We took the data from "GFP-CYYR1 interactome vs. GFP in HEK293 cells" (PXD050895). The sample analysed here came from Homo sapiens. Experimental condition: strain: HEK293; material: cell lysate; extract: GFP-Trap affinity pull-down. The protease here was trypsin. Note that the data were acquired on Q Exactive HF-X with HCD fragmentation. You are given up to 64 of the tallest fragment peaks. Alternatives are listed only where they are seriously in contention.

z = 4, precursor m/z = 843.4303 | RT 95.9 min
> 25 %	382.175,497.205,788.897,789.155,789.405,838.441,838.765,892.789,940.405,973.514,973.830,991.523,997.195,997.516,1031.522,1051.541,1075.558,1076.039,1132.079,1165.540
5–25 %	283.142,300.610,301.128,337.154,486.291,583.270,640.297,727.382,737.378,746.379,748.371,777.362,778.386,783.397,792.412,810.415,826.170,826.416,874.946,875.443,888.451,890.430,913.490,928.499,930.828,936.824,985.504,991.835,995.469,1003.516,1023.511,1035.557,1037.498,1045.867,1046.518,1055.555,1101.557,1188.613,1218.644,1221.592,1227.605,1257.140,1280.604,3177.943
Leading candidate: AFYAELYHIISSNLEKIVNPKGEEKPSMY (confidence 99%)
Molecular formula: C155H236N36O46S
Calculated monoisotopic mass: 3369.6955 Da
Intensity explained: 51%
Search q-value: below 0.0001
From protein: Proteasome activator complex subunit 2 (PSME2, Q9UL46)
Precursor neutral mass: 3369.692 Da
Residues whose order the peaks leave open: A1-F2, E5-L6, S11-L14, I17-V18, P20-K21, G22-K25, P26-Y29
Ion assignments:
y27^3	1051.54
y26^3	997.20
y27^4 M+1	789.16
y4	497.21
b3	382.18
y20^2	1132.08
y19^2	1075.56
y27^4 M+2	789.41
y25^3	973.51
y22^3	838.44
y8	940.41
y27^4	788.90
y10	1165.54
y23^3	892.79
internal-YH	301.13
y15^2 M+1	875.44
y14^2	810.42
y21^2	1188.61
y18-NH3^2	1023.51
y22^2	1257.14
y15^2	874.95
y10^2	583.27
b8	995.47
y13^2	746.38
y11^2	640.30
y13-H2O^2	737.38